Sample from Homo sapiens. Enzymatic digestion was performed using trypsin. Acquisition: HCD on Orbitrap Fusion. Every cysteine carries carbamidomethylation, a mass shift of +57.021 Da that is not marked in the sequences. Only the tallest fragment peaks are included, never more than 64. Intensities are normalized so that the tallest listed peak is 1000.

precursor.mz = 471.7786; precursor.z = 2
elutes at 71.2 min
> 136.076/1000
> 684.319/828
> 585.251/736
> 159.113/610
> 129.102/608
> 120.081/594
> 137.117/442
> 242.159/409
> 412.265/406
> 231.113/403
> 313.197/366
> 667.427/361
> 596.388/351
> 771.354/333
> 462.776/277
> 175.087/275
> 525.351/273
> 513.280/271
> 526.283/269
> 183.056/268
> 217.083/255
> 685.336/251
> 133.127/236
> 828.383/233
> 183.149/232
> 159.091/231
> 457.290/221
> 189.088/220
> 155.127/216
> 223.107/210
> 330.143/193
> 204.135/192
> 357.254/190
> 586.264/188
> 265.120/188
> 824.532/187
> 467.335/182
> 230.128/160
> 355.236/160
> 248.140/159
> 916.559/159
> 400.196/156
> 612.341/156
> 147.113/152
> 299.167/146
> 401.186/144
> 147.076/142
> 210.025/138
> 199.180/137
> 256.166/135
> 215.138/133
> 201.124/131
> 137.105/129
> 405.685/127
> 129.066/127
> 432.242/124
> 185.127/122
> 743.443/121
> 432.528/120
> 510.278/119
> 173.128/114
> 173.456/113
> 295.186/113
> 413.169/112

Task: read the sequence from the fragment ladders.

A precursor at m/z 471.7786 with charge 2+ means a neutral mass of 941.543 Da.

y series, C-terminal end first, starting from the mass of water plus a proton (19.018):
y1 155.127: +136.109 = K(+8.01)
y2 242.159: +87.032 = S
y3 313.197: +71.038 = A
y4 412.265: +99.068 = V
y5 525.351: +113.086 = L/I
y6 596.388: +71.037 = A
y7 667.427: +71.039 = A
Going from the last y ion to the whole peptide (MH+): 275.12 = perhaps F + Q, or K + M(+15.99) (order unknown)

The steps fix [gap 275.12]AALVASK[+8.0142], where a mass stands for residues that they leave open. Each L may be isoleucine.

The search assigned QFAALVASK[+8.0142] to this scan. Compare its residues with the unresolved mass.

QF weighs 275.127, for the gap of 275.12.
Calculated mass 941.543 Da; observed 941.543 Da.

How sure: 0.99
Annotation: {"immonium F": 120.081, "y1-H2O": 137.117, "y2": 242.159, "y4": 412.265, "y3": 313.197, "y7": 667.427, "y6": 596.388, "precursor-H2O^2+": 462.776, "y5": 525.351, "b5-H2O": 513.280, "y1": 155.127, "b3-NH3": 330.143, "int. AALV": 355.236, "a2": 248.140, "b4-H2O": 400.196, "b4-NH3": 401.186, "int. AAL": 256.166, "y3-H2O": 295.186}